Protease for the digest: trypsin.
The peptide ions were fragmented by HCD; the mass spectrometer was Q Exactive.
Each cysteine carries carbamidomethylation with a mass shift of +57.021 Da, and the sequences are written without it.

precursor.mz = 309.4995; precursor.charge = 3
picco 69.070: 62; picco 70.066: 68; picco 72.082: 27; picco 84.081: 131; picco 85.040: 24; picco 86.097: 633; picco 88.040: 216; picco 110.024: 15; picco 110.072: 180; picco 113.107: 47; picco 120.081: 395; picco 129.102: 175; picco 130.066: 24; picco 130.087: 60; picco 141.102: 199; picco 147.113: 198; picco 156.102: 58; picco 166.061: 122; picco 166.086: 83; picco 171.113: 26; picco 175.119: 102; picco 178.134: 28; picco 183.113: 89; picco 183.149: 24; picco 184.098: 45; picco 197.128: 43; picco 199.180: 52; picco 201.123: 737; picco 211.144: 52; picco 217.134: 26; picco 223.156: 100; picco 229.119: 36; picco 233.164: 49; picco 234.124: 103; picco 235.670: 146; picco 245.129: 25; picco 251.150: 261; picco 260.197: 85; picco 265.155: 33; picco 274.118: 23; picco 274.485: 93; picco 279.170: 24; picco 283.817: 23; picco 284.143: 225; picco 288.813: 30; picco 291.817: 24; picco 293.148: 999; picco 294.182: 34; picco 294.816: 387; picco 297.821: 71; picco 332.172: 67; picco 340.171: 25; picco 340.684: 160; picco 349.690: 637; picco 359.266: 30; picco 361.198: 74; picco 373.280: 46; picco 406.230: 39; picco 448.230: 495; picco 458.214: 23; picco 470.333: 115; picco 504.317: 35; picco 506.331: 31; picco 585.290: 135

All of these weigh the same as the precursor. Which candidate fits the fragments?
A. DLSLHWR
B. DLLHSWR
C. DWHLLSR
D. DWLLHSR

Answer: B
Ion types: b and y; matched: 5 for A, 8 for B, 2 for C and 2 for D.

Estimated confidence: 99%
Labelled peaks: Imm-L/I 86.10, a1 88.04, Imm-H 110.07, y1 175.12, a2 201.12, int(LH-CO) 223.16, b2 229.12, int(LH) 251.15, int(SW) 274.12, y4-H2O++ 284.14, y4++ 293.15, y5-H2O++ 340.68, y5++ 349.69, y2 361.20, y6++ 406.23, y3 448.23, y4 585.29